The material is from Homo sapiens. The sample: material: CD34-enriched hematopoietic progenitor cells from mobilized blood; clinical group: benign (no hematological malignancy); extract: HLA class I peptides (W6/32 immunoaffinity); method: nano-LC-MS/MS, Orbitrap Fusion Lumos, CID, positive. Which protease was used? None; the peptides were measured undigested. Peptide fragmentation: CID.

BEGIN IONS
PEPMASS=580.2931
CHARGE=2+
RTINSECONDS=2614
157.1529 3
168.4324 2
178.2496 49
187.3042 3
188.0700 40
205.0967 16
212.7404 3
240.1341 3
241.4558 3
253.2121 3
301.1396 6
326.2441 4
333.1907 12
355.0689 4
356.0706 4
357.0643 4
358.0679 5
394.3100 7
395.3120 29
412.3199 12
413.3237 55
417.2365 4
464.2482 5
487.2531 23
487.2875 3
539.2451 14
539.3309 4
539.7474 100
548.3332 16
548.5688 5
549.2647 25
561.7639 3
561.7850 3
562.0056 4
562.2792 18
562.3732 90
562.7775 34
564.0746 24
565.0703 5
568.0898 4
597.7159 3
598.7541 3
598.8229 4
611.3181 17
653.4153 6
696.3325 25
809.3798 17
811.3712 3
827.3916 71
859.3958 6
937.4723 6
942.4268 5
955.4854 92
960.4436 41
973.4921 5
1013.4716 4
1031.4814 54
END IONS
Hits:
1. KATYFSEKW (prob. 0.99)
Molecular formula: C56H78N12O15
Precursor error: +0.6 ppm
Explained intensity: 39%
Stretches of unproven order: S6-E7
Fragment matches: 955.49 [b8], 827.39 [b7], 1031.48 [y8], 960.44 [y7], 549.26 [y4], 696.33 [y5], 611.32 [b5], 809.38 [b7-H2O], 205.10 [y1], 333.19 [y2], 937.47 [b8-H2O], 859.40 [y6], 464.25 [b4], 942.43 [y7-H2O], 1013.47 [y8-H2O]